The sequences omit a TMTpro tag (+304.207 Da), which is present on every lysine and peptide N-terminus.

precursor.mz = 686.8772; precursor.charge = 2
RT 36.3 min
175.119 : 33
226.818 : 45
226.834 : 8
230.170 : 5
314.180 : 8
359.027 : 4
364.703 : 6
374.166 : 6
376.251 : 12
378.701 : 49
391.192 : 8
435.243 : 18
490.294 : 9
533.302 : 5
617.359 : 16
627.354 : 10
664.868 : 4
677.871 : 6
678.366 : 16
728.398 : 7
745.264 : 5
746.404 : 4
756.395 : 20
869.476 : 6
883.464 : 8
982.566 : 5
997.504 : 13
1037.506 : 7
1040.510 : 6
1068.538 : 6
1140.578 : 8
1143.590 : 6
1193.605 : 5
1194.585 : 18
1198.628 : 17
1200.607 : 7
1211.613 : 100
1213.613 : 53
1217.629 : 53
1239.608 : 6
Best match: ANHEILTDR
Assignment confidence: 99%
Modified residues: only the fixed ones; Elemental formula: C52[13C]7H98N16[15N]2O19; Theoretical neutral mass: 1371.7431 Da; Share of listed intensity explained: 44%; Bond coverage: 7 of 8; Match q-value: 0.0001; Protein match: Restriction endonuclease type I HsdR N-terminal domain-containing protein (Bd2673, Q6MJU5); Position in protein: 221-229
Peaks accounted for:
175.119 : 33 "y1"
226.818 : 45 "unknown"
226.834 : 8 "unknown"
230.170 : 5 "unknown"
314.180 : 8 "unknown"
359.027 : 4 "unknown"
364.703 : 6 "y6-H2O^2"
374.166 : 6 "y3-NH3"
376.251 : 12 "b1"
378.701 : 49 "b4^2"
391.192 : 8 "y3"
435.243 : 18 "b5^2"
490.294 : 9 "b2"
533.302 : 5 "b7-H2O^2"
617.359 : 16 "y5"
627.354 : 10 "b3"
664.868 : 4 "unknown"
677.871 : 6 "precursor-H2O^2"
678.366 : 16 "precursor-NH3^2"
728.398 : 7 "y6-H2O"
745.264 : 5 "unknown"
746.404 : 4 "y6"
756.395 : 20 "b4"
869.476 : 6 "b5"
883.464 : 8 "y7"
982.566 : 5 "b6"
997.504 : 13 "y8"
1037.506 : 7 "unknown"
1040.510 : 6 "unknown"
1068.538 : 6 "unknown"
1140.578 : 8 "unknown"
1143.590 : 6 "unknown"
1193.605 : 5 "unknown"
1194.585 : 18 "unknown"
1198.628 : 17 "b8"
1200.607 : 7 "unknown"
1211.613 : 100 "unknown"
1213.613 : 53 "unknown"
1217.629 : 53 "unknown"
1239.608 : 6 "unknown"

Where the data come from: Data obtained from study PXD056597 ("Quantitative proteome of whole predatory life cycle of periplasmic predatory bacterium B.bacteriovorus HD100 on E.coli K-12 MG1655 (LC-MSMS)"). Sample organism: Bdellovibrio bacteriovorus HD100. Recorded for this sample: strain: HD100 and K-12 MG1655; material: cell pellet; genotype: wild type; medium: Ca/HEPES buffer. Digested with trypsin. The instrument used was Orbitrap Fusion Lumos.